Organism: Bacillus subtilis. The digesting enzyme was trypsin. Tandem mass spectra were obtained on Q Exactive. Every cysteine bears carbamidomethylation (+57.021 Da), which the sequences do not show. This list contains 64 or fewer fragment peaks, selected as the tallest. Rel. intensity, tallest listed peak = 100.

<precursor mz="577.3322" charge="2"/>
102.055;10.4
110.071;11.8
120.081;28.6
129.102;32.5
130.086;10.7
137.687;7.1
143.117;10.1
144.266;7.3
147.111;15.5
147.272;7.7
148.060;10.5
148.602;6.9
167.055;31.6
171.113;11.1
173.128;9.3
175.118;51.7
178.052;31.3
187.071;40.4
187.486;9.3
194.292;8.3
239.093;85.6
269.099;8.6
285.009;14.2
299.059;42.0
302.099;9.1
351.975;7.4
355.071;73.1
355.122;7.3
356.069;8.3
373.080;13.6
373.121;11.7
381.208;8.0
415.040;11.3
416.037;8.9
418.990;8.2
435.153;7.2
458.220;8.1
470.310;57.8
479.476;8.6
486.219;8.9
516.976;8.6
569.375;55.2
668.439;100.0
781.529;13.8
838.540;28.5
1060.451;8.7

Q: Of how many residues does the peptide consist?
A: 11 residues long.

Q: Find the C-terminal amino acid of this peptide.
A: Arginine (R)

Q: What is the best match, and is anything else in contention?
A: ADEGLVVPVVR (almost certain)

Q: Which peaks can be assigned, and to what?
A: {"imm(E)": 102.055, "y1+": 175.118, "b2+": 187.071, "internal-DEG": 302.099, "b4-H2O+": 355.122, "a5+": 458.220, "y4+": 470.310, "b5+": 486.219, "y5+": 569.375, "y6+": 668.439, "y7+": 781.529, "y8+": 838.540}

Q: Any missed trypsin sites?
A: Zero.

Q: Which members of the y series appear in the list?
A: y1, y4, y5, y6, y7 and y8.

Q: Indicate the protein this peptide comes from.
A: Dihydrolipoyllysine-residue succinyltransferase component of 2-oxoglutarate dehydrogenase complex (odhB, P16263), residues 286 to 296.

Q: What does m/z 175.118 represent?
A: The identity of the m/z 175.118 peak is y1+: the last residue (R), charge 1+.